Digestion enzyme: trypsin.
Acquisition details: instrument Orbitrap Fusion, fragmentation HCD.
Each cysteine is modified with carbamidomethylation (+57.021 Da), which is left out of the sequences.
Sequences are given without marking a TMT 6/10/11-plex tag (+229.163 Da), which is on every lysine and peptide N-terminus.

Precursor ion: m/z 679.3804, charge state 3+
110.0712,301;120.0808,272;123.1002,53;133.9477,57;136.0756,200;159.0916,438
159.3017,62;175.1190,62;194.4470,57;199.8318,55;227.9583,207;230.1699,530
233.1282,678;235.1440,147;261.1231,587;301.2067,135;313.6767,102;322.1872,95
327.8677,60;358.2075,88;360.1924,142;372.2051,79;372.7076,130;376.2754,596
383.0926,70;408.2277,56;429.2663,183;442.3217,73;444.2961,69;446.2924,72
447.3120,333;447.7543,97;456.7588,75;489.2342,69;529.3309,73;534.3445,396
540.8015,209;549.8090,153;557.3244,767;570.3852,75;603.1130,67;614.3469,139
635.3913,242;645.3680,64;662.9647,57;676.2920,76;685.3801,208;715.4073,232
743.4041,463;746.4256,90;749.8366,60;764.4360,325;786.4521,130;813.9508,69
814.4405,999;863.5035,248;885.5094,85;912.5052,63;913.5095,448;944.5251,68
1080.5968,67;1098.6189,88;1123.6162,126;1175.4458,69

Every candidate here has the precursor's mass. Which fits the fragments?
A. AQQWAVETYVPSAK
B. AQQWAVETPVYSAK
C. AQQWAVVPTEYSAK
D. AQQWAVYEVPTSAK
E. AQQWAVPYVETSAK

E; AQQWAVPYVETSAK.

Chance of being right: 99%
Interpreted peaks: 814.4405 -> b5 | 557.3244 -> b3 | 233.1282 -> int(PY-CO) | 376.2754 -> y1 | 261.1231 -> int(PY) | 230.1699 -> cleaved tag | 743.4041 -> b4 | 913.5095 -> b6 | 159.0916 -> imm W | 534.3445 -> y3 | 447.3120 -> y2 | 764.4360 -> y5 | 863.5035 -> y6 | 635.3913 -> y4 | 715.4073 -> a4 | 136.0756 -> imm Y | 429.2663 -> b2 | 360.1924 -> int(VPY) | 301.2067 -> b1 | 1123.6162 -> y8 | 746.4256 -> y5-H2O | 885.5094 -> a6 | 529.3309 -> a3 | 489.2342 -> int(PYVE)